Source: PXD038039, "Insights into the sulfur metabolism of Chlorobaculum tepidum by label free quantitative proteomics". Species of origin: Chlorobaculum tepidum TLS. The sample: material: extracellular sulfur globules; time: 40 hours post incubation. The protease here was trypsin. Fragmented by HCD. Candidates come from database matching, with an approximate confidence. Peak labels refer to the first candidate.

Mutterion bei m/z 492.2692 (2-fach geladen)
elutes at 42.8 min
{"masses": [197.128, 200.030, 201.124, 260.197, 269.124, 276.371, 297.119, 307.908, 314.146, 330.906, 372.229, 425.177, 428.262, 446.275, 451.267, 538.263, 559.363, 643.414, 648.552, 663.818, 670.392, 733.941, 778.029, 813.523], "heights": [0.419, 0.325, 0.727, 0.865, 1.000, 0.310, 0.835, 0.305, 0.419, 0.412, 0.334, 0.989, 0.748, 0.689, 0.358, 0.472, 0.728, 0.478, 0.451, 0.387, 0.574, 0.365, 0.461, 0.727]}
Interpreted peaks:
- 269.124: a4
- 425.177: b5
- 260.197: y2
- 297.119: b4
- 428.262: y3-H2O
- 559.363: y4
- 446.275: y3
- 670.392: y5-NH3
- 538.263: b6
- 314.146: int. GGAQ
Leading candidate: [-17.0265]-QGGAQIWLK [very high, 99%]
Formula: C46H70N12O12
Calculated monoisotopic mass: 982.5236 Da
Mass error: +0.2 ppm
Explained intensity: 55%
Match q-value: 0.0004
Protein's organism: Chlorobaculum tepidum
Residues the ladder does not order: Q1-A4, L8-K9